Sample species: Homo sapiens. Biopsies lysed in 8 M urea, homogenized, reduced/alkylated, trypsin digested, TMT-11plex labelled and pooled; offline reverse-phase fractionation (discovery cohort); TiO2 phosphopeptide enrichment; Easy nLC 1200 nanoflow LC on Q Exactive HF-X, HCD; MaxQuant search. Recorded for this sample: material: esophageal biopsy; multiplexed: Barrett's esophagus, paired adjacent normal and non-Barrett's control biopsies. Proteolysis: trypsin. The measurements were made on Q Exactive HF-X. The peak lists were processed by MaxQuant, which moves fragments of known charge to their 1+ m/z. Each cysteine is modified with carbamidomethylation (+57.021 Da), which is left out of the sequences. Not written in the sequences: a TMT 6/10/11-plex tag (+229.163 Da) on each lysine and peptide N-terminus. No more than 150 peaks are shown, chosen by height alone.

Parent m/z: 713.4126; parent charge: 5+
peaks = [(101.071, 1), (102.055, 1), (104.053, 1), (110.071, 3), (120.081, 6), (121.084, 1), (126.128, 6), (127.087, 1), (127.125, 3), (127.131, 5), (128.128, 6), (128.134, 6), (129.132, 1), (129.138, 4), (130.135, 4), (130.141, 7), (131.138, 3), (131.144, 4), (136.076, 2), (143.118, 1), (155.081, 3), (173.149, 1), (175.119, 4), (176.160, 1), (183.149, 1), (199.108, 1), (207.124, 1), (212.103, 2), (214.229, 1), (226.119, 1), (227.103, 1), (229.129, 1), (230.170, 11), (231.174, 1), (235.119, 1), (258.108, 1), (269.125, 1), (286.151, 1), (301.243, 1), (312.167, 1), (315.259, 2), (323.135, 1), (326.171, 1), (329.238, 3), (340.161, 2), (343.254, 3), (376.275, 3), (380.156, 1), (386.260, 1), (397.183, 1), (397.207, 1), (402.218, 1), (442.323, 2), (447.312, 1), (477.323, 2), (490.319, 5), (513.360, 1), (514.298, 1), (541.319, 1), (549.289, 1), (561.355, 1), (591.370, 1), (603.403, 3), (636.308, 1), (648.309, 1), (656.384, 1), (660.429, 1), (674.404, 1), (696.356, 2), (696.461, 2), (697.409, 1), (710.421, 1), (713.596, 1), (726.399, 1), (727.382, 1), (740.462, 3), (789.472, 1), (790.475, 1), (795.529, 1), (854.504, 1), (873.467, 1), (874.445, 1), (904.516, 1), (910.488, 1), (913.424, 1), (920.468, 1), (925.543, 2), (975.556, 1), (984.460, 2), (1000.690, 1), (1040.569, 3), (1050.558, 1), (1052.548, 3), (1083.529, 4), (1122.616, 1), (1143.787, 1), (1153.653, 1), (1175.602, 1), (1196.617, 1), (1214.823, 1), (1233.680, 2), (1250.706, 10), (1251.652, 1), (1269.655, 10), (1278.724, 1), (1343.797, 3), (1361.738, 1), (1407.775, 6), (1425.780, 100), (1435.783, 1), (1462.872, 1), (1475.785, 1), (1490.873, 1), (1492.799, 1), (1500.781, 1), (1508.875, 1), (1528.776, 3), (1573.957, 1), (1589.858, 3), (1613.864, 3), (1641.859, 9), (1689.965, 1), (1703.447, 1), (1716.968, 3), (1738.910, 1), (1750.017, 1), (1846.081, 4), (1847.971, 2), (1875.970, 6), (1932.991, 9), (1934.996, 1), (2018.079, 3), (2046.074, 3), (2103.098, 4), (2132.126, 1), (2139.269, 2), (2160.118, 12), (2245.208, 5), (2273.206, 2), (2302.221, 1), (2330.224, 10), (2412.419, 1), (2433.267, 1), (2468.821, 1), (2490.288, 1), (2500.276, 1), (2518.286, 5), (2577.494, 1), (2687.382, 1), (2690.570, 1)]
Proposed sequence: VPDQGFIKFPEPGAIKVPEQ(deam)GYTK
Estimated probability: 0.85
Alternative assignments: none in contention
Modified residues: deamidation on Q20 | Molecular formula: C156[13C]16H268N32[15N]4O44 | Monoisotopic mass: 3562.0258 Da | Mass error: +0.2 ppm | Intensity explained: 23%
What each peak is:
| m/z | ion |
|---|---|
| 230.17 | whole tag |
| 130.14 | reporter ion |
| 128.13 | reporter ion |
| 126.13 | reporter ion |
| 120.08 | imm F |
| 128.13 | reporter ion |
| 127.13 | reporter ion |
| 131.14 | reporter ion |
| 129.14 | reporter ion |
| 130.14 | reporter ion |
| 1343.80 | b8 |
| 376.28 | y1 |
| 127.13 | reporter ion |
| 329.24 | b1 |
| 131.14 | reporter ion |
| 1716.97 | b11 |
| 1052.55 | y7 |
| 136.08 | imm Y |
| 477.32 | y2 |
| 541.32 | b3 |
| 697.41 | y4 |
| 301.24 | a1 |
| 1490.87 | b9 |
| 1508.88 | y9 |
| 231.17 | whole tag isotope |
| 2412.42 | b16 |
| 726.40 | b5 |
| 2577.49 | y17 |
| 101.07 | imm Q |
| 1462.87 | a9 |
| 1750.02 | y12 |
| 121.08 | imm F isotope |
| 129.13 | reporter ion |
| 2690.57 | y18 |
| 102.06 | imm E |
| 873.47 | b6 |